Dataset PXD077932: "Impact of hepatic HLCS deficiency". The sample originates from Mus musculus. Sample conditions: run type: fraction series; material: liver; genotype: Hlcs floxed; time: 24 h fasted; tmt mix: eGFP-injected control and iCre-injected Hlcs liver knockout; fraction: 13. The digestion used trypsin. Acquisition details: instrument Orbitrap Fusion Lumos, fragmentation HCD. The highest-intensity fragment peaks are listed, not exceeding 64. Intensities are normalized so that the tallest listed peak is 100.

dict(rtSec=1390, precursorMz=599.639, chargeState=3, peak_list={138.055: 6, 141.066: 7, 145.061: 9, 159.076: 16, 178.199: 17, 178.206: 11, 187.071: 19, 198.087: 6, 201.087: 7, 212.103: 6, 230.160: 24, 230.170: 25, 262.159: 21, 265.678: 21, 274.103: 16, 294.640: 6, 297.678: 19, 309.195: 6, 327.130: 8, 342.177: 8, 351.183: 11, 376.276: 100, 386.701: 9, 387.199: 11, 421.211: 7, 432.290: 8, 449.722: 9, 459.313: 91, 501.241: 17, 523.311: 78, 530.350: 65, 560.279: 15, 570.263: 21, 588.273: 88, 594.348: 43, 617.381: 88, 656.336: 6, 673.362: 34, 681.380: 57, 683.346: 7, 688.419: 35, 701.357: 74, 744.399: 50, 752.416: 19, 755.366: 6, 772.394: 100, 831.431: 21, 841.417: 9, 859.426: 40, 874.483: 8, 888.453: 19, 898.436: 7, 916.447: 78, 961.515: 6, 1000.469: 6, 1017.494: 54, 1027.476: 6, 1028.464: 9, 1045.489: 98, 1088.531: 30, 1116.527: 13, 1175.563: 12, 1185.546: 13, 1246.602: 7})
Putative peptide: RTENSLASGEASAM(+15.99)K(+229.16)
P(correct): 0.99
Modified residues: oxidation on M14 and a TMT 6/10/11-plex tag on K15
Calculated monoisotopic mass: 1795.8937 Da
Bond coverage: 12 of 14
From protein: Spliceosome associated factor 3, U4/U6 recycling protein (Sart3, Q9JLI8)
Position in protein: 647-661
Organism: Mus musculus
Precursor neutral mass: 1795.895 Da
Residues the ladder does not order: R1-E3
Annotated peaks:
141.066: int AS-18
145.061: int SG
159.076: int AS
187.071: int GE
201.087: int EA
230.160: a2
230.170: whole tag
262.159: y2^2+
265.678: y3-64^2+
274.103: int SGE
294.640: b5^2+
297.678: y3^2+
342.177: b6-18^2+
351.183: b6^2+
376.276: y1
386.701: b7^2+
387.199: b3
421.211: b8-18^2+
449.722: b9-18^2+
459.313: y2-64
501.241: b4
523.311: y2
530.350: y3-64
560.279: a5
570.263: b5-18
588.273: b5
594.348: y3
617.381: y4-64
673.362: a6
681.380: y4
683.346: b6-18
688.419: y5-64
701.357: b6
744.399: a7
752.416: y5
755.366: b7-17
772.394: b7
831.431: a8
841.417: b8-18
859.426: b8
874.483: y7-64
888.453: a9
898.436: b9-18
916.447: b9
961.515: y8-64
1017.494: a10
1027.476: b10-18
1028.464: b10-17
1045.489: b10
1088.531: a11
1116.527: b11
1185.546: b12-18